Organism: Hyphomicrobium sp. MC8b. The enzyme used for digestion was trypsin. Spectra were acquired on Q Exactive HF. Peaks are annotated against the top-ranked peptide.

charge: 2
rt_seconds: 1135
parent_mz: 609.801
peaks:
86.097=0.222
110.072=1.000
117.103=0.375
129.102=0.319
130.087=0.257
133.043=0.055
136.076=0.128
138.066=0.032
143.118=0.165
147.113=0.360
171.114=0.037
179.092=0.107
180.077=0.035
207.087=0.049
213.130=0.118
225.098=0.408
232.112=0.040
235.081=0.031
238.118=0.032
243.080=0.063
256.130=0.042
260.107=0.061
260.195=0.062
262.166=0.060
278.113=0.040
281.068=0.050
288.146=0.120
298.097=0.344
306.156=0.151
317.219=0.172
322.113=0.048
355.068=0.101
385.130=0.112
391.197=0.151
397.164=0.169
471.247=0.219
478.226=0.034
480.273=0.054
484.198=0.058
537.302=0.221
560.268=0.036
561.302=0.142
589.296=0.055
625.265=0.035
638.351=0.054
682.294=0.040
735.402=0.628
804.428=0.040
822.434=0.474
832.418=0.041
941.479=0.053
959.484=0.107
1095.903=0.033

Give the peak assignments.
[(147.11, "y1+ +K"), (260.20, "y2+ +L"), (317.22, "y3+ +G"), (480.27, "y4+ +Y"), (537.30, "y5+ +G"), (638.35, "y6+ +T"), (735.40, "y7+ +P"), (822.43, "y8+ +S"), (959.48, "y9+ +H"), (560.27, "y10++ +C(cam)"), (260.11, "b2+ +VC(cam)"), (397.16, "b3+ +H"), (484.20, "b4+ +S"), (682.29, "b6+ +PT"), (129.10, "y1-H2O+"), (130.09, "y1-NH3+"), (804.43, "y8-H2O+"), (941.48, "y9-H2O+"), (471.25, "y9-H2O++"), (232.11, "a2+"), (143.12, "int. GL-CO"), (171.11, "int. GL"), (207.09, "int. HS-H2O"), (225.10, "int. HS"), (238.12, "int. PTG-H2O"), (256.13, "int. PTG"), (278.11, "int. GYG"), (298.10, "int. C(cam)H"), (385.13, "int. C(cam)HS"), (391.20, "int. GYGL"), (589.30, "int. PTGYGL"), (86.10, "immonium L/I"), (110.07, "immonium H"), (133.04, "immonium C(cam)"), (136.08, "immonium Y")]

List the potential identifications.
1. VC(cam)HSPTGYGLK, probability 99%

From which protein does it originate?
Formate dehydrogenase alpha subunit (SAMN04488557_0828, A0A1I7MZ81, Hyphomicrobium facile), residues 393 to 403 (shared; other genes: 1).

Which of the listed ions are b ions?
b2, b3, b4 and b6.